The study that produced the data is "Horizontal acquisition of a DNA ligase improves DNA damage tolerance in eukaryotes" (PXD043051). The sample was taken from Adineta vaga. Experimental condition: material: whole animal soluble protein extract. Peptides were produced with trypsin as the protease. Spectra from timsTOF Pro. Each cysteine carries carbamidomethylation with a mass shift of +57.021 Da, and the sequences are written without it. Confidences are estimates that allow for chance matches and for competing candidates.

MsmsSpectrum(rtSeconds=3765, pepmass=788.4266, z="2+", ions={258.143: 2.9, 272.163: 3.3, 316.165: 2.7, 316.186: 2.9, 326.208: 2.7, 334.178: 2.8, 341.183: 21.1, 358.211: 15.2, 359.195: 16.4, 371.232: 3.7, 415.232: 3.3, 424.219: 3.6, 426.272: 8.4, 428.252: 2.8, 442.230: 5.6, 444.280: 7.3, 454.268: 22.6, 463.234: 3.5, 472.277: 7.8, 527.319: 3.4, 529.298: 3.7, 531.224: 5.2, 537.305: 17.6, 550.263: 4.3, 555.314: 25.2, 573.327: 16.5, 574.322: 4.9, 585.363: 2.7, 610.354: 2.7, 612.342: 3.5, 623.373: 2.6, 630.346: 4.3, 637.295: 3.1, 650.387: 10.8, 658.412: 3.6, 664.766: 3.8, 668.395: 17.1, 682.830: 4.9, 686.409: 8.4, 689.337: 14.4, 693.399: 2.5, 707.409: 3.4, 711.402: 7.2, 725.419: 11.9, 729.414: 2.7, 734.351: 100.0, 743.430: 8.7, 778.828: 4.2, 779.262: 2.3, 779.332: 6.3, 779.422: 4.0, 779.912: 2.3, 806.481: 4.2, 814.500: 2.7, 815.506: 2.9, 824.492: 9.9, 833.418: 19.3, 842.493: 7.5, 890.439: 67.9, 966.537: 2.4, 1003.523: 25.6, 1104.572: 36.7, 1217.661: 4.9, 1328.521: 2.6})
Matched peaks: b3-H2O at 316.165 | b3 at 334.178 | y3-H2O at 341.183 | y3 at 359.195 | y4-H2O at 454.268 | y4 at 472.277 | y5-H2O at 555.314 | y5 at 573.327 | y6-H2O at 668.395 | y6 at 686.409 | prec-H2O 2+ at 779.422 | prec-NH3 2+ at 779.912 | b7 at 890.439 | b8 at 1003.523 | b9 at 1104.572 | b10 at 1217.661
Sequence: GYLRVDWITIPDK (0.90)
Modified residues: none
Chemical formula: C74H114N18O20
Error: -4.5 ppm
Explained intensity: 44%
Backbone bonds with an ion: 5 of 12
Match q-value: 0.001
Stretches of unproven order: G1-L3, R4-W7, P11-K13